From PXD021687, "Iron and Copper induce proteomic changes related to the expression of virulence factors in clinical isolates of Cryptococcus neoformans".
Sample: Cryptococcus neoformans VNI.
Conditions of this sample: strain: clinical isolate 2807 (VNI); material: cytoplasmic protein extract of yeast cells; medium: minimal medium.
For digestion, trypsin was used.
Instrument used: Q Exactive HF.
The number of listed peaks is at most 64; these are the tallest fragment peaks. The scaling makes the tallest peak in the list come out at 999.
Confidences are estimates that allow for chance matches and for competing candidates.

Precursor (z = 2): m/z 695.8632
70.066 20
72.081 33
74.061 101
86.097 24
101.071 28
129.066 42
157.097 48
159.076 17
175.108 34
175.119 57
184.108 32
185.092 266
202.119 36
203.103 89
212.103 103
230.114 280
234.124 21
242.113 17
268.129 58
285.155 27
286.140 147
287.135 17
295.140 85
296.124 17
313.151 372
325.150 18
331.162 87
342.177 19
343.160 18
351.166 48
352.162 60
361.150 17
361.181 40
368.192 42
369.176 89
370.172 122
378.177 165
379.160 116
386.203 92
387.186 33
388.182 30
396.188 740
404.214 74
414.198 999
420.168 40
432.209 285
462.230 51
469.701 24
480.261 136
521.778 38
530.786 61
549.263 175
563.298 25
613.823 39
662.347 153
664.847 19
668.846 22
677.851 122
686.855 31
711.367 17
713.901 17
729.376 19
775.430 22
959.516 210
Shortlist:
* GATTTPSIISTGER (confidence 0.99)
Modifications: none; Calculated monoisotopic mass: 1389.7100 Da; Bonds covered: 10 of 13; Taxon: Cryptococcus neoformans
Peak identities:
70.066 20 Imm-P
72.081 33 unknown
74.061 101 Imm-T
86.097 24 Imm-L/I
101.071 28 a(2)+
129.066 42 b(2)+
157.097 48 internal PS-CO
159.076 17 internal TG
175.108 34 internal TT-CO
175.119 57 y(1)+
184.108 32 unknown
185.092 266 internal PS
202.119 36 a(3)+
203.103 89 internal TT
212.103 103 b(3)-H2O+
230.114 280 b(3)+
234.124 21 unknown
242.113 17 unknown
268.129 58 internal TPS-H2O
285.155 27 unknown
286.140 147 internal TPS
287.135 17 y(2)-NH3+
295.140 85 unknown
296.124 17 unknown
313.151 372 b(4)-H2O+
325.150 18 unknown
331.162 87 b(4)+
342.177 19 unknown
343.160 18 unknown
351.166 48 unknown
352.162 60 unknown
361.150 17 unknown
361.181 40 y(3)+
368.192 42 unknown
369.176 89 unknown
370.172 122 unknown
378.177 165 unknown
379.160 116 unknown
386.203 92 unknown
387.186 33 internal TTPS
388.182 30 unknown
396.188 740 unknown
404.214 74 a(5)+
414.198 999 b(5)-H2O+
420.168 40 unknown
432.209 285 b(5)+
462.230 51 y(4)+
469.701 24 unknown
480.261 136 y(9)++
521.778 38 y(10)-H2O++
530.786 61 y(10)++
549.263 175 y(5)+
563.298 25 unknown
613.823 39 unknown
662.347 153 y(6)+
664.847 19 unknown
668.846 22 unknown
677.851 122 unknown
686.855 31 prec-H2O++
711.367 17 b(8)-H2O+
713.901 17 unknown
729.376 19 b(8)+
775.430 22 y(7)+
959.516 210 y(9)+